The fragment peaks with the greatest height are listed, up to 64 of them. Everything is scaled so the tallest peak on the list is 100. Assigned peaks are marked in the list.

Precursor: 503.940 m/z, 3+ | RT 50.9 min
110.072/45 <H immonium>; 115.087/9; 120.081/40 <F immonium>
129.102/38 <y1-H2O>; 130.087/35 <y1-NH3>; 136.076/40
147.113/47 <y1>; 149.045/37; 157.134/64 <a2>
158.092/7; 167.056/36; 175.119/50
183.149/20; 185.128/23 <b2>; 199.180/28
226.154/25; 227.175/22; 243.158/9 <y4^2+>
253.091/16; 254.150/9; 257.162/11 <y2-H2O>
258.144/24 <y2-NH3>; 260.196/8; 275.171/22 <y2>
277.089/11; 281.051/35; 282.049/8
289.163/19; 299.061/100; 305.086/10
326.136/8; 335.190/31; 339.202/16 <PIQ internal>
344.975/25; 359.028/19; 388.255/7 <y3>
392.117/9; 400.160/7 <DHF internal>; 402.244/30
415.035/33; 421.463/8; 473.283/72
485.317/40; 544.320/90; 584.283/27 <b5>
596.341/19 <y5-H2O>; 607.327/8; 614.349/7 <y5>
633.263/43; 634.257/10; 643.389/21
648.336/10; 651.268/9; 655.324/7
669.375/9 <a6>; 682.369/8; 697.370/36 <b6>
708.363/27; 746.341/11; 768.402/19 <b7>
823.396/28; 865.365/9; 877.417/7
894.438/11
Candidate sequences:
* ALDHFLAQEPIQK (99%)
Explained intensity: 32%; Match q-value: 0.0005; From protein: RE07815p (Ugt317A1, Q9W228); Protein positions: 117-129

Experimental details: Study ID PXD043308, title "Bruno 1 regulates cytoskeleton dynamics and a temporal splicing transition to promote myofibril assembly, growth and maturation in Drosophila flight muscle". Sample from Drosophila melanogaster. Sample conditions: material: flight muscle. Digest: trypsin. Which instrument and fragmentation? Q Exactive HF and HCD.